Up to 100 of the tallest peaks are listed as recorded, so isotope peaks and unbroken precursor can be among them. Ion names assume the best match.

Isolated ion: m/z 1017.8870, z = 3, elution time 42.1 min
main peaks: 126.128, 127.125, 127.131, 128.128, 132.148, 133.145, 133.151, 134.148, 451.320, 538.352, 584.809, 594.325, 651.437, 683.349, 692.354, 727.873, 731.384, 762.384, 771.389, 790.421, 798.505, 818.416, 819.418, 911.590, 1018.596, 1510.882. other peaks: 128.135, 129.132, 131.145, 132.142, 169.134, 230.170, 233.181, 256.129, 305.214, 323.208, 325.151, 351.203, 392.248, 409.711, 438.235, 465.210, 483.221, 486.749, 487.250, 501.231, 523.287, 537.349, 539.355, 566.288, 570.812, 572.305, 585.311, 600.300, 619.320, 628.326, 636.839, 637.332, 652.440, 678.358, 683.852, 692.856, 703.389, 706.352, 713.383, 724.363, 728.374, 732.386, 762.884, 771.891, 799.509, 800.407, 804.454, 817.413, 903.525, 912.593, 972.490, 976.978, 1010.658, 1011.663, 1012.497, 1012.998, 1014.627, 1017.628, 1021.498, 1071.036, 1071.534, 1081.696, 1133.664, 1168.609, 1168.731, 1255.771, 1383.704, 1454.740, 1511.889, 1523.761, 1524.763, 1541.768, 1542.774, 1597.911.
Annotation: [(451.32, "y1 +K(tmtpro)"), (538.35, "y2 +S"), (651.44, "y3 +L"), (798.51, "y4 +F"), (911.59, "y5 +L"), (1010.66, "y6 +V"), (1081.70, "y7 +A"), (1168.73, "y8 +S"), (1510.88, "y12"), (1597.91, "y13 +S"), (392.25, "b1 +(tmtpro)-S"), (523.29, "b2 +M"), (594.33, "b3 +A"), (731.38, "b4 +H"), (818.42, "b5 +S"), (409.71, "b5^2"), (972.49, "b7 +PG"), (486.75, "b7^2"), (1168.61, "b9 +PV"), (584.81, "b9^2"), (628.33, "b10^2 +S"), (1383.70, "b11 +Q"), (692.35, "b11^2"), (1454.74, "b12 +A"), (727.87, "b12^2"), (1541.77, "b13 +S"), (771.39, "b13^2"), (1021.50, "b19^2"), (1071.04, "b20^2 +V"), (800.41, "b5-18"), (619.32, "b10-18^2"), (683.35, "b11-18^2"), (1523.76, "b13-18"), (762.38, "b13-18^2"), (976.98, "b18-18^2"), (1012.50, "b19-18^2"), (703.39, "a4"), (790.42, "a5"), (256.13, "internal-ASP"), (351.20, "internal-PGPV"), (438.24, "internal-PGPVS"), (501.23, "internal-PGTSSA"), (305.21, "whole tag"), (126.13, "tag reporter"), (127.13, "tag reporter"), (127.13, "tag reporter"), (128.13, "tag reporter"), (128.14, "tag reporter"), (129.13, "tag reporter"), (131.15, "tag reporter"), (132.14, "tag reporter"), (132.15, "tag reporter"), (133.15, "tag reporter"), (133.15, "tag reporter"), (134.15, "tag reporter"), (487.25, "b7^2 13C"), (539.36, "y2 13C"), (585.31, "b9^2 13C"), (652.44, "y3 13C"), (683.85, "b11-18^2 13C"), (692.86, "b11^2 13C"), (728.37, "b12^2 13C"), (732.39, "b4 13C"), (762.88, "b13-18^2 13C"), (771.89, "b13^2 13C"), (799.51, "y4 13C"), (819.42, "b5 13C"), (912.59, "y5 13C"), (1011.66, "y6 13C"), (1013.00, "b19-18^2 13C"), (1071.53, "b20^2 13C"), (1511.89, "y12 13C"), (1524.76, "b13-18 13C"), (1542.77, "b13 13C")]
Putative peptide: (tmtpro)-SMAHSPGPVSQASPGTSSAVLFLSK(tmtpro) (firm)
Molecular formula: C122[13C]14H221N31[15N]4O41S | Monoisotopic mass: 3050.6356 Da | Explained intensity: 88% | Protein's organism: Homo sapiens

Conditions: The sample was taken from Homo sapiens. Conditions of this sample: material: cells; health: childhood B cell precursor acute lymphoblastic leukemia; extract: soluble protein after heat treatment; fraction: 56. Proteolytic enzyme: trypsin. Measured on Q Exactive HF (HCD).